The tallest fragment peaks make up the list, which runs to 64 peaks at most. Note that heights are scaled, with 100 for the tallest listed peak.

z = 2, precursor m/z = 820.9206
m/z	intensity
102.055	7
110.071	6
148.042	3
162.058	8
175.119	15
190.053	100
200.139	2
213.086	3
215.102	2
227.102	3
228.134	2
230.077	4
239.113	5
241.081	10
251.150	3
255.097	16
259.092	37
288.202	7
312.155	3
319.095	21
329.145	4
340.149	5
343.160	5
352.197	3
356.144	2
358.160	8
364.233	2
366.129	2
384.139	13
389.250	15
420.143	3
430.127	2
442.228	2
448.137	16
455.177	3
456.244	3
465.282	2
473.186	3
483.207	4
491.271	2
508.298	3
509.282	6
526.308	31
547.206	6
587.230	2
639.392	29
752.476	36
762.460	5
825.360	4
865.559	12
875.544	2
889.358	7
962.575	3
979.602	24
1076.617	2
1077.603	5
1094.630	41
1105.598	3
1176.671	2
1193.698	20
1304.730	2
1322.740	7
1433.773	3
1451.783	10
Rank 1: [+42.0106]-M[+15.9949]EEVDNIIIHTLR (99%)
Theoretical neutral mass: 1639.8240 Da; Mass error: +1.6 ppm; Intensity explained: 95%; Backbone bonds with an ion: 12 of 12; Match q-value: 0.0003; Protein match: Coiled-coil domain-containing protein 22 homolog (v1g180167, A7RNG8); Species: Nematostella vectensis; Neutral mass: 1639.827 Da
Labelled peaks:
102.055	7	immonium E
110.071	6	immonium H
148.042	3	?
162.058	8	a1
175.119	15	y1
190.053	100	b1
200.139	2	internal NI-CO
213.086	3	?
215.102	2	internal VD
227.102	3	?
228.134	2	internal NI
230.077	4	internal DN
239.113	5	internal HT
241.081	10	internal EE-H2O
251.150	3	internal IH
255.097	16	b2-CH4SO
259.092	37	internal EE
288.202	7	y2
312.155	3	?
319.095	21	b2
329.145	4	internal VDN
340.149	5	internal EEV-H2O
343.160	5	internal DNI
352.197	3	internal IHT
356.144	2	?
358.160	8	internal EEV
364.233	2	internal IIH
366.129	2	?
384.139	13	b3-CH4SO
389.250	15	y3
420.143	3	a3
430.127	2	b3-H2O
442.228	2	internal VDNI
448.137	16	b3
455.177	3	?
456.244	3	internal DNII
465.282	2	internal IIHT
473.186	3	internal EEVD
483.207	4	b4-CH4SO
491.271	2	?
508.298	3	y4-H2O
509.282	6	y4-NH3
526.308	31	y4
547.206	6	b4
587.230	2	?
639.392	29	y5
752.476	36	y6
762.460	5	?
825.360	4	b7-CH4SO
865.559	12	y7
875.544	2	?
889.358	7	b7
962.575	3	y8-NH3
979.602	24	y8
1076.617	2	y9-H2O
1077.603	5	y9-NH3
1094.630	41	y9
1105.598	3	?
1176.671	2	y10-NH3
1193.698	20	y10
1304.730	2	y11-H2O
1322.740	7	y11
1433.773	3	y12-H2O
1451.783	10	y12

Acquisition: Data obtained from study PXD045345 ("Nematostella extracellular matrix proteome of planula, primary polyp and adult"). Sample: Nematostella vectensis. The digesting enzyme was trypsin. Instrument = Q Exactive.